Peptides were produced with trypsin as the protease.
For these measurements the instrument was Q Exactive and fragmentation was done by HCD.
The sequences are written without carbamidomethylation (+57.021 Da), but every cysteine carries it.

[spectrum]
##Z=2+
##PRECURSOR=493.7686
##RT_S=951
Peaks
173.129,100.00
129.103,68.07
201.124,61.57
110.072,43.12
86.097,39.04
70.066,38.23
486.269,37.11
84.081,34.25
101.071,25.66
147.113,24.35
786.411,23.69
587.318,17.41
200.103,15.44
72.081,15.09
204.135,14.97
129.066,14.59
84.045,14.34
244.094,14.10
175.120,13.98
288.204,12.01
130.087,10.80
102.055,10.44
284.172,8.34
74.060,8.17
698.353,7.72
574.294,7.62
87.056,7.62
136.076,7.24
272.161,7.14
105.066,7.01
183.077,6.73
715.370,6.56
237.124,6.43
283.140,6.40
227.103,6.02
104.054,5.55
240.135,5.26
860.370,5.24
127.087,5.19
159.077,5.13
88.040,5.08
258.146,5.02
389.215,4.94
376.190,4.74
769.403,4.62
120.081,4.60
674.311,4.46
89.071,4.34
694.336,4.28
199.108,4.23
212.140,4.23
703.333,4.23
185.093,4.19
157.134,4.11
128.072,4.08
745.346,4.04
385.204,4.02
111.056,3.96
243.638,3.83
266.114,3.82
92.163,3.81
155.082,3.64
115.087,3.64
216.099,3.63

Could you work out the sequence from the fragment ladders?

Precursor: m/z 493.7686; charge: 2+; neutral mass: 985.523 Da.

y series (read from the C-terminus; start 19.018, water plus a proton):
y1 147.113: +128.095 = K
y2 204.135: +57.022 = G
y4 389.215: +185.080 = maybe A + N, or G + Q; order not shown
y5 486.269: +97.054 = P
y6 587.318: +101.049 = T
y7 715.370: +128.052 = Q
y8 786.411: +71.041 = A
From the end of the y ladder to the whole peptide (MH+): 200.12 = maybe L/I + S, or T + V; order not shown

From a start of one proton (1.007), the b ions read from the N-terminal end:
b2 201.124: +200.117 = maybe L/I + S, or T + V; order not shown
b3 272.161: +71.037 = A

These steps get as far as [200.117 Da]AQTP[185.080 Da]GK, leaving the gaps open.

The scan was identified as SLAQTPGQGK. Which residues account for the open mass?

The gap of 200.117 is SL, calculated 200.116.
The gap of 185.080 is GQ, calculated 185.080.
Its calculated mass is 985.519 Da, and the precursor gives 985.523.

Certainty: 99%
Fragment assignments: 70.066 (imm P) | 74.060 (imm T) | 84.045 (imm Q-NH3) | 84.081 (imm K-NH3) | 86.097 (imm L/I) | 101.071 (imm Q) | 127.087 (int. PG-CO) | 129.103 (y_1-H2O) | 130.087 (y_1-NH3) | 147.113 (y_1) | 155.082 (int. PG) | 173.129 (a_2) | 199.108 (int. TP) | 200.103 (int. AQ) | 201.124 (b_2) | 204.135 (y_2) | 243.638 (y_5^2) | 272.161 (b_3) | 283.140 (int. PGQ) | 389.215 (y_4) | 486.269 (y_5) | 587.318 (y_6) | 698.353 (y_7-NH3) | 715.370 (y_7) | 786.411 (y_8)